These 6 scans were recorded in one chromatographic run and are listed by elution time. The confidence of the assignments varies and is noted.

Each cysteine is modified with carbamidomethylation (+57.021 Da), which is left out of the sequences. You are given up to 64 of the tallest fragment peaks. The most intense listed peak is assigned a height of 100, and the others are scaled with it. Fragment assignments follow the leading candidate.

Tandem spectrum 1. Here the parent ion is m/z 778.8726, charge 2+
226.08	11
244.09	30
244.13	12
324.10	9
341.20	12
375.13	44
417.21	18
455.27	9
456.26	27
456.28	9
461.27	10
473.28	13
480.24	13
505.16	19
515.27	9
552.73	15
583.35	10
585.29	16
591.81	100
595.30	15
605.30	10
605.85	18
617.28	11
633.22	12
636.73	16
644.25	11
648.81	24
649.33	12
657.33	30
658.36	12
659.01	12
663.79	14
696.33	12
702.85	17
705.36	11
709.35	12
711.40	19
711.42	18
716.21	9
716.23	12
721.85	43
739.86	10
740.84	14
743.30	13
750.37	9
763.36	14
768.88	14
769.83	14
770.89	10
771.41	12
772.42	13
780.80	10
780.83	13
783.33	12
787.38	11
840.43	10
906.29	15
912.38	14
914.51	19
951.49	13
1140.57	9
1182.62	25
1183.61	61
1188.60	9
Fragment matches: {"b2-H2O": 226.08, "b2": 244.09, "b3": 375.13, "y5": 455.27, "y6": 583.35, "y12++": 591.81, "b6": 644.25, "y13-NH3++": 648.81, "y13++": 657.33, "y7": 711.42, "y14++": 721.85, "y12": 1182.62}
Leading candidate: NEMPGDTTQKPGPGK
How sure: 99%
Precursor neutral mass: 1555.731 Da

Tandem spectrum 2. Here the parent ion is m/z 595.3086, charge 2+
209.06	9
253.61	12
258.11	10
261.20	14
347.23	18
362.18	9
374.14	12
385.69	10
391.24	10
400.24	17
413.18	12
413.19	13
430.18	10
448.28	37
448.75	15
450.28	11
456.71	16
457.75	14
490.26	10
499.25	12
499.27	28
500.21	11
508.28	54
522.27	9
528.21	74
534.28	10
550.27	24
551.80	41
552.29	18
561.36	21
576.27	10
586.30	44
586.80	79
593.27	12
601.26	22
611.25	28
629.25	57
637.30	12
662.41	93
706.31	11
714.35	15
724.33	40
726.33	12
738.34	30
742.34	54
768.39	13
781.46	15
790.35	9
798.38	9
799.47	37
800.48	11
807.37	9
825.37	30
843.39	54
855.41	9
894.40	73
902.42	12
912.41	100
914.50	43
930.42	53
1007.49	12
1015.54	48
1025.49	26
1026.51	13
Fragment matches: {"b3-H2O": 258.11, "y3": 347.23, "y7-H2O++": 391.24, "y7++": 400.24, "b8-H2O++": 413.19, "y4": 448.28, "y8-H2O++": 448.75, "b9-H2O++": 456.71, "y8++": 457.75, "y9-H2O++": 499.27, "a5": 500.21, "y9++": 508.28, "b5": 528.21, "y10++": 551.80, "y5": 561.36, "parent-H2O++": 586.30, "parent-NH3++": 586.80, "a6": 601.26, "b6-H2O": 611.25, "b6": 629.25, "y6": 662.41, "a7": 714.35, "b7-H2O": 724.33, "b7": 742.34, "y7-H2O": 781.46, "y7": 799.47, "b8-H2O": 825.37, "b8": 843.39, "a9": 902.42, "b9-H2O": 912.41, "y8": 914.50, "b9": 930.42, "y9": 1015.54, "b10-H2O": 1025.49}
Leading candidate: SSTDHTLTSLK
How sure: 99%
Precursor neutral mass: 1188.603 Da

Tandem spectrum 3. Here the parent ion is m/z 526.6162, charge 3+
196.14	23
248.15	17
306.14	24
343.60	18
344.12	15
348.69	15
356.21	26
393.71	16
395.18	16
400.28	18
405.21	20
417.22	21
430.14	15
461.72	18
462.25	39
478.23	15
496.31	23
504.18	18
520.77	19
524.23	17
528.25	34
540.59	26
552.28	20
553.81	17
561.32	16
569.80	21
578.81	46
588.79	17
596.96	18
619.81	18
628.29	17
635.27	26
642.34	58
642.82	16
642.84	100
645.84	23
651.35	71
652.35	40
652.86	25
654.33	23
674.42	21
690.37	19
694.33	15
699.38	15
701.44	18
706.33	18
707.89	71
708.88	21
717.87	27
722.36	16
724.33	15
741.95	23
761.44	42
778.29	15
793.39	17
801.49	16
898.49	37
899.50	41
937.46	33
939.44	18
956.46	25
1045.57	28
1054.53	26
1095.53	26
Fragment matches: {"b3": 405.21, "y4": 462.25, "y5": 561.32, "y10-NH3++": 578.81, "y11-H2O++": 642.34, "y11-NH3++": 642.82, "y11++": 651.35, "y6": 674.42, "y12-NH3++": 699.38, "y12++": 707.89, "y7": 761.44, "y8": 898.49, "y8 iso1": 899.50, "y9": 1045.57}
Leading candidate: YLQQFHSLVDVTK
How sure: 70%
Other contenders: YIQQFHSIVDVTK - 30%
Precursor neutral mass: 1576.827 Da

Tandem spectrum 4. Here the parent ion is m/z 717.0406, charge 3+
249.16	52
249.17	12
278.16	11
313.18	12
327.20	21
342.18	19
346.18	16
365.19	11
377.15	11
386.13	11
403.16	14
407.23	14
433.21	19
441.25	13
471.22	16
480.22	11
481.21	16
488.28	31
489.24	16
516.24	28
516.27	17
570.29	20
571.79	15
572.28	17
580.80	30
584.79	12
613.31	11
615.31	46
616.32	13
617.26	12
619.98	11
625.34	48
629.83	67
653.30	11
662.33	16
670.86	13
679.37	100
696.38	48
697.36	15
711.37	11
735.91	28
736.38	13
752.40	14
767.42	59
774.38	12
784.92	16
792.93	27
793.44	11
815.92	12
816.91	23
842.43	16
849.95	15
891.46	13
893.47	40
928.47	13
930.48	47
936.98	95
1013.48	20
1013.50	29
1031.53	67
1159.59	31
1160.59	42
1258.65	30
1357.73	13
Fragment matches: {"a2": 249.16, "y5++": 313.18, "int. NIV": 327.20, "int. NNI": 342.18, "b3-H2O": 346.18, "int. SSNN": 403.16, "b4-H2O": 433.21, "int. NNIV": 441.25, "y4": 488.28, "y9++": 516.27, "y10-NH3++": 571.79, "y5": 625.34, "y11++": 629.83, "y12-NH3++": 670.86, "y12++": 679.37, "y6": 696.38, "parent-NH3+++": 711.37, "y13++": 735.91, "y7": 767.42, "b7-H2O": 774.38, "y14++": 792.93, "y15++": 849.95, "b8": 891.46, "y16++": 893.47, "y17-NH3++": 928.47, "y8": 930.48, "y17++": 936.98, "y9": 1031.53, "y10": 1159.59, "y10 iso1": 1160.59, "y11": 1258.65, "y12": 1357.73}
Leading candidate: YLSSNNIVVQTYAAHAIER
How sure: 99%
Precursor neutral mass: 2148.100 Da

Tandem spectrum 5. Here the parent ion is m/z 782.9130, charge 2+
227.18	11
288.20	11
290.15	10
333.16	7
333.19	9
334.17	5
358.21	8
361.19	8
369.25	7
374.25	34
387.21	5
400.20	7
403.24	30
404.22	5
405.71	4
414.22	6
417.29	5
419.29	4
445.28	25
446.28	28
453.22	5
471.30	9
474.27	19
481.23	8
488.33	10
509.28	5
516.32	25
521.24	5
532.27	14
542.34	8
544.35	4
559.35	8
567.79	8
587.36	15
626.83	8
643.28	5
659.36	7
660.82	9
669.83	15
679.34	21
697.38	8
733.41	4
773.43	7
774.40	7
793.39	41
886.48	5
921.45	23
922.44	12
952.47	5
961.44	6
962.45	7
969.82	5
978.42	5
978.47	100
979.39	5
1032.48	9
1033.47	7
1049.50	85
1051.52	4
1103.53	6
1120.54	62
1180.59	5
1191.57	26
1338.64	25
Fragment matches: {"b2": 227.18, "y2": 288.20, "int. FAA": 290.15, "int. FAAA": 361.19, "b3": 374.25, "y3": 403.24, "a4": 417.29, "b4": 445.28, "y8-NH3++": 481.23, "a5": 488.33, "b5": 516.32, "y4": 532.27, "b6": 587.36, "y12-H2O++": 660.82, "y12++": 669.83, "y5": 679.34, "parent-NH3++": 774.40, "y6": 793.39, "b9": 886.48, "y7": 921.45, "y8-NH3": 961.44, "y8-NH3 iso1": 962.45, "y8": 978.47, "y9-NH3": 1032.48, "y9": 1049.50, "y10-NH3": 1103.53, "y10": 1120.54, "y11": 1191.57, "y12": 1338.64}
Leading candidate: LIFAAAGQNFEDIR
How sure: 99%
Precursor neutral mass: 1563.811 Da

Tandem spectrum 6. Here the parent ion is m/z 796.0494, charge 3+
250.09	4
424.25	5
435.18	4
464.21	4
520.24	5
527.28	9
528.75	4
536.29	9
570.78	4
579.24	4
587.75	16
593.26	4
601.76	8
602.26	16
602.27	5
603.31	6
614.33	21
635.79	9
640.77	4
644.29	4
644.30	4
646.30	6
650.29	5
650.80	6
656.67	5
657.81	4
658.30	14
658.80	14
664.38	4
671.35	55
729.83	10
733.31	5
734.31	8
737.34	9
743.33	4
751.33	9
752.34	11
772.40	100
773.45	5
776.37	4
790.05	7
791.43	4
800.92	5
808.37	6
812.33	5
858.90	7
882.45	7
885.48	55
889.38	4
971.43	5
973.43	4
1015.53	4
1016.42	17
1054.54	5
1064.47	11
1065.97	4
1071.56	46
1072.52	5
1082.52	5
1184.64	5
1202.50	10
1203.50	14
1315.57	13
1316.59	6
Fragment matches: {"b8-H2O++": 435.18, "y8-H2O++": 527.28, "y8++": 536.29, "b10++": 601.76, "y4": 614.33, "b11++": 658.30, "b11++ iso1": 658.80, "y5": 671.35, "b6": 733.31, "b12++": 751.33, "y6": 772.40, "parent-H2O+++": 790.05, "y7": 885.48, "b9": 1016.42, "y8-NH3": 1054.54, "y8": 1071.56, "y17-H2O++": 1082.52, "y9": 1184.64, "b10": 1202.50, "b10 iso1": 1203.50, "b11": 1315.57}
Leading candidate: GFNYHNGPEWLWLTGYYIR
How sure: 90%
Precursor neutral mass: 2385.126 Da

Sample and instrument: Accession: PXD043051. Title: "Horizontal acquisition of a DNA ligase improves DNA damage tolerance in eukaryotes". Species of origin: Adineta vaga. Sample conditions: material: whole animal soluble protein extract. Digestion: trypsin. The measurements were made on timsTOF Pro.